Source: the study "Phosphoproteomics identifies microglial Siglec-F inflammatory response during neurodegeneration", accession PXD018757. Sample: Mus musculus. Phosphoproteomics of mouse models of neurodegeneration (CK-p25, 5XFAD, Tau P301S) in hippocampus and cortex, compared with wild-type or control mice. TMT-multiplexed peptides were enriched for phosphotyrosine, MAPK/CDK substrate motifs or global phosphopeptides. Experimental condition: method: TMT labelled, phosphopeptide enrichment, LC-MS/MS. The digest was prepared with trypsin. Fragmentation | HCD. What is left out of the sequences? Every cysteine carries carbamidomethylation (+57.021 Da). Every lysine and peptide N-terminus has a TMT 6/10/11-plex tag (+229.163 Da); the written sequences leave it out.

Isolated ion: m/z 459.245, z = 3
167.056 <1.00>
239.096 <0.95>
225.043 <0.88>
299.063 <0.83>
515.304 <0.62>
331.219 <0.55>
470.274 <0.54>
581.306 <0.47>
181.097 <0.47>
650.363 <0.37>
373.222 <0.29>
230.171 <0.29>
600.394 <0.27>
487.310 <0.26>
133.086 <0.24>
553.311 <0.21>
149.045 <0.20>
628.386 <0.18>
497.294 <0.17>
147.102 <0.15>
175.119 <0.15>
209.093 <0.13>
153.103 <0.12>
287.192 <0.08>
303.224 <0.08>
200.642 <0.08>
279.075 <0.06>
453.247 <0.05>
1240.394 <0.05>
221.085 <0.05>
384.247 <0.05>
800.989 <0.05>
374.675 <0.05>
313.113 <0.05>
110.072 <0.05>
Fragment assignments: 175.119: y1 | 373.222: y3 | 470.274: y4 | 374.675: y6^2 | 331.219: b1 | 515.304: b3 | 628.386: b4 | 553.311: y5-H3PO4 | 650.363: y6-H3PO4 | 497.294: b3-H2O | 303.224: a1 | 487.310: a3 | 600.394: a4 | 453.247: parent-H2O^3 | 230.171: cleaved tag
Ranked matches: {"TPSLPT(ph)PPTR": "99%"}
Modifications: phosphorylation on T6; Calculated monoisotopic mass: 1374.7111 Da; Explained intensity: 41%; Bonds covered: 6 of 9; Precursor neutral mass: 1374.713 Da